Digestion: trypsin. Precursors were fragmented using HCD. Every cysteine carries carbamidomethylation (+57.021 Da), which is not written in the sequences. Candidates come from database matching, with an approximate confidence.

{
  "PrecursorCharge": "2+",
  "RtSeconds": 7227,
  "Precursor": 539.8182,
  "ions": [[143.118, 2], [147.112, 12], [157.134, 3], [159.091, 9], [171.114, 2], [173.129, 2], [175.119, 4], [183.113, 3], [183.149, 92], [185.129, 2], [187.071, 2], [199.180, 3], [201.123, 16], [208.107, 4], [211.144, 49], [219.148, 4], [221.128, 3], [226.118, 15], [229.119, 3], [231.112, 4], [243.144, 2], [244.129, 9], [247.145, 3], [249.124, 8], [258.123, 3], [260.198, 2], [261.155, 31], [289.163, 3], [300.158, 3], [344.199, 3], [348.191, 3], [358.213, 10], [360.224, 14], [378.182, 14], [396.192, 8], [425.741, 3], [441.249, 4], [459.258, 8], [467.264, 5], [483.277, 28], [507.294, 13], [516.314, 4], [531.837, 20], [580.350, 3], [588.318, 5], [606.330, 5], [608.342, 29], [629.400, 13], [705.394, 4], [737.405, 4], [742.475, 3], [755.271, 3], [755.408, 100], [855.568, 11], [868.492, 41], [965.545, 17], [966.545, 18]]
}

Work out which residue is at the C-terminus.
Lysine, K.

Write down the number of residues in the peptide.
It has 9 residues.

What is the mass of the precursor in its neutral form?
The value is 1077.622 Da, the product of (m/z − 1.00728) and 2.

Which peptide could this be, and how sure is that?
1. IPIFTFVNK, 99%

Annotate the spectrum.
755.41 -> y6; 183.15 -> a2; 211.14 -> b2; 868.49 -> y7; 261.16 -> y2; 608.34 -> y5; 483.28 -> y8++; 966.55 -> y8 isotope; 965.55 -> y8; 360.22 -> y3; 378.18 -> internal-FTF-H2O; 507.29 -> y4; 147.11 -> y1; 358.21 -> internal-PIF; 244.13 -> y2-NH3; 249.12 -> internal-FT; 396.19 -> internal-FTF; 459.26 -> internal-PIFT; 606.33 -> internal-PIFTF; 231.11 -> internal-FT-H2O; 219.15 -> internal-FV-CO; 737.41 -> y6-H2O; 705.39 -> internal-PIFTFV; 247.15 -> internal-FV; 348.19 -> internal-TFV; 221.13 -> internal-FT-CO; 425.74 -> y7-H2O++; 243.14 -> y2-H2O

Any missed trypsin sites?
None present.